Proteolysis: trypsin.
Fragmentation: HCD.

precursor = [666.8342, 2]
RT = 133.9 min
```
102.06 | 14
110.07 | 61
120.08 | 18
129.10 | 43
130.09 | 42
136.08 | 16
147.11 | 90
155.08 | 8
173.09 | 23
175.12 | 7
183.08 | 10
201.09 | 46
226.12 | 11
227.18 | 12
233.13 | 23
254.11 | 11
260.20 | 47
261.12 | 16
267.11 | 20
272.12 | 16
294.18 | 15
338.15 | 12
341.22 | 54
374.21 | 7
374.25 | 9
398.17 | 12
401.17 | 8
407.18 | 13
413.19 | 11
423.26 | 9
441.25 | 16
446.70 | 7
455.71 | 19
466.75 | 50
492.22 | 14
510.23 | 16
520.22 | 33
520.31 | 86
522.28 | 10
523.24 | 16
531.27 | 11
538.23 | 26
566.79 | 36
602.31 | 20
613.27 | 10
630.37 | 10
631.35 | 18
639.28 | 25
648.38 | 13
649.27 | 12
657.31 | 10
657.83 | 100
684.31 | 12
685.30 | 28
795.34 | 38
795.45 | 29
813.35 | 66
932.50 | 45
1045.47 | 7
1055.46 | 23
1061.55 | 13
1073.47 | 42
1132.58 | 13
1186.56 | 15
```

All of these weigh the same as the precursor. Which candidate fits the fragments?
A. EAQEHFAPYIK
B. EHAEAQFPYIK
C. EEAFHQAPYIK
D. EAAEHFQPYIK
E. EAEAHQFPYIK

Best fit: D
Ion matches (b and y): 13 for A, 14 for B, 10 for C, 22 for D and 18 for E.

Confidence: near certain
Ions assigned:
  102.06 a1
  110.07 immonium H
  120.08 immonium F
  129.10 y1-H2O
  130.09 y1-NH3
  136.08 immonium Y
  147.11 y1
  173.09 a2
  183.08 b2-H2O
  201.09 b2
  226.12 internal-QP
  233.13 internal-PY-CO
  254.11 b3-H2O
  260.20 y2
  261.12 internal-PY
  267.11 internal-EH
  272.12 b3
  338.15 internal-AEH
  374.21 internal-PYI
  398.17 b7-H2O++
  401.17 b4
  407.18 b7++
  413.19 internal-HFQ
  423.26 y3
  446.70 b8-H2O++
  455.71 b8++
  466.75 y7++
  510.23 a5
  520.22 b5-H2O
  520.31 y4
  522.28 y8-H2O++
  531.27 y8++
  538.23 b5
  566.79 y9++
  602.31 y10++
  631.35 y5-NH3
  648.38 y5
  657.83 precursor-H2O++
  685.30 b6
  795.34 b7-H2O
  813.35 b7
  932.50 y7
  1045.47 a9
  1055.46 b9-H2O
  1061.55 y8
  1073.47 b9
  1132.58 y9
  1186.56 b10